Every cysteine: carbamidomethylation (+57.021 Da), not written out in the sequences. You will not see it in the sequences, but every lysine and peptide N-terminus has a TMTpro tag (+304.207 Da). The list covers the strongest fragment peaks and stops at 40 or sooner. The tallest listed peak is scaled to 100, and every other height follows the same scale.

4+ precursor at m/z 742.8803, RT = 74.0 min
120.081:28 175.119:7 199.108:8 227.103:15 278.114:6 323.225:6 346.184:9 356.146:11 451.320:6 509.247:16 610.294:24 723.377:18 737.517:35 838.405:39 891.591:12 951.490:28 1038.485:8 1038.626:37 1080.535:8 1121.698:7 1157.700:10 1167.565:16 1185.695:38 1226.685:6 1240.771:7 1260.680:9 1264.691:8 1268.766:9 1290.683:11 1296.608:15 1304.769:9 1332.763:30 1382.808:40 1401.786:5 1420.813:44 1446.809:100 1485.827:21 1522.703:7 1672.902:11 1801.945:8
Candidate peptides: {"KPGM[+15.9949]FFNPEESELDLTYGNR": "99%"}
Monoisotopic mass: 2967.4934 Da | Mass error: -0.4 ppm | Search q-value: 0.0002 | From protein: Glucose-6-phosphate 1-dehydrogenase (G6pdx, P05370) | Location: 408-427 | Observed mass: 2967.492 Da | Order taken from the database: P2-G3, P8-E9, G18-N19
Peak labels:
1446.809: b7
1382.808: b7-CH4SO
838.405: y7
1185.695: b5
1038.626: b4
737.517: b1
1332.763: b6
120.081: imm(F)
951.490: y8
610.294: y5
723.377: y6
509.247: y4
1167.565: y10
227.103: int(PE)
1296.608: y11
891.591: b3
1672.902: b9
356.146: int(PEE)
1157.700: a5
1304.769: a6
1268.766: b6-CH4SO
346.184: y3
1080.535: y9
199.108: int(PE-CO)
1801.945: b10
1121.698: b5-CH4SO
175.119: y1
1522.703: y13

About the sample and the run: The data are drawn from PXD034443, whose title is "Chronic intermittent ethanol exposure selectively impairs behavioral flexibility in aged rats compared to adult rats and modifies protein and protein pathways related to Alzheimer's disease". The sample under study is from Rattus norvegicus. Sample conditions: material: hippocampus; time: aged (70 weeks old at start); tmt mix: ethanol gavage and water gavage rats; fraction: 4. Proteins were proteolysed with trypsin. Instrument = Q Exactive HF.